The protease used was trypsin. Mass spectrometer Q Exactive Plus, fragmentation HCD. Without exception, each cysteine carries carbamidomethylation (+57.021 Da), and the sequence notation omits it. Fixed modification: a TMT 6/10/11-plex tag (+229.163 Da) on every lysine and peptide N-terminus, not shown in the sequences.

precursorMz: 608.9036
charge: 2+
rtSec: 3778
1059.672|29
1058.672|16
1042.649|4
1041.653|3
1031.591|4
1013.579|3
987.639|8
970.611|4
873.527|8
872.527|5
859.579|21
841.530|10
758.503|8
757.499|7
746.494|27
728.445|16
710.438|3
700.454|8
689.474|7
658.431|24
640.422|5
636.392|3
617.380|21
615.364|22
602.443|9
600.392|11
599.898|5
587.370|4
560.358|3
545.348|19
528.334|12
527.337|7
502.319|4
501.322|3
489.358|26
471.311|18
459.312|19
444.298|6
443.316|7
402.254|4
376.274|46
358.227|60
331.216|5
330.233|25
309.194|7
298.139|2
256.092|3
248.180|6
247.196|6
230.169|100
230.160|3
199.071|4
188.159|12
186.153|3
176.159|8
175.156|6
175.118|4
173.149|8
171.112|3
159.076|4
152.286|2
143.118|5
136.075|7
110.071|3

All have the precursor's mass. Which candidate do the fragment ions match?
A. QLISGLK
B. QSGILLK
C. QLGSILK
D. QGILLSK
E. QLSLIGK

C, sequence QLGSILK.

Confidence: firm
What each peak is:
376.274  y1
489.358  y2
602.443  y3
689.474  y4
746.494  y5
859.579  y6
358.227  b1
471.311  b2
528.334  b3
615.364  b4
728.445  b5
841.530  b6
710.438  b5-H2O
330.233  a1
443.316  a2
587.370  a4
700.454  a5
599.898  p-H2O^2
600.392  p-NH3^2
143.118  int(LG-CO)
171.112  int(LG)
230.169  tag ion